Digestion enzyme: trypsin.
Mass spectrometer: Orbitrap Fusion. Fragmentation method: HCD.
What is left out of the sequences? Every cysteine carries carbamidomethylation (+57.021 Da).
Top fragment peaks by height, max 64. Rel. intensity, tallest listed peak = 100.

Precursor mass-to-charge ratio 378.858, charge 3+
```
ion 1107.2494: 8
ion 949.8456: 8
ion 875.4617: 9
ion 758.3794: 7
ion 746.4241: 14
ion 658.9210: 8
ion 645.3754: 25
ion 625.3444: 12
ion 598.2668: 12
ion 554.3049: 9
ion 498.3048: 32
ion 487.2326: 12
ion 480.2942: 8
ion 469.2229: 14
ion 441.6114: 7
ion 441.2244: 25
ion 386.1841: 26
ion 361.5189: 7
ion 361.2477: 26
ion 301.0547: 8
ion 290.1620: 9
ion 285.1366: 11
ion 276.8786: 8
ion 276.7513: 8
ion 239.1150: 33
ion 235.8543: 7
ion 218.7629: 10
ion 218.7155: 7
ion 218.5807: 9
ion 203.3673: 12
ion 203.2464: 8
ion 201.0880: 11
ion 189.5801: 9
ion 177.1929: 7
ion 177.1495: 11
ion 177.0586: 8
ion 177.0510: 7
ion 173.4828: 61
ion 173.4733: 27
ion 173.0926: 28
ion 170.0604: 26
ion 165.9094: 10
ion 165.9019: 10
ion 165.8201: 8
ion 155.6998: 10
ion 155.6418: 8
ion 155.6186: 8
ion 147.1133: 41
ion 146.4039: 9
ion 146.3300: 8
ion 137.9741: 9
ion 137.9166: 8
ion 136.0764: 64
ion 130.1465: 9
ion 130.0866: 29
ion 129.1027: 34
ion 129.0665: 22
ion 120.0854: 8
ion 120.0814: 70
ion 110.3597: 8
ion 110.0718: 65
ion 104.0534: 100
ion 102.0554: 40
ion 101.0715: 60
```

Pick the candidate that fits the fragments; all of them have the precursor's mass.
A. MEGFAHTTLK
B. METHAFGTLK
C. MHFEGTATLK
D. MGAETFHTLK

D.

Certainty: 99%
Annotated peaks: imm E = 102.0554, imm M = 104.0534, imm H = 110.0718, imm F = 120.0814, y1-H2O = 129.1027, y1-NH3 = 130.0866, y1 = 147.1133, y3 = 361.2477, internal TFH = 386.1841, y4-H2O = 480.2942, internal TFHT = 487.2326, y4 = 498.3048, y5 = 645.3754, y6 = 746.4241, y7 = 875.4617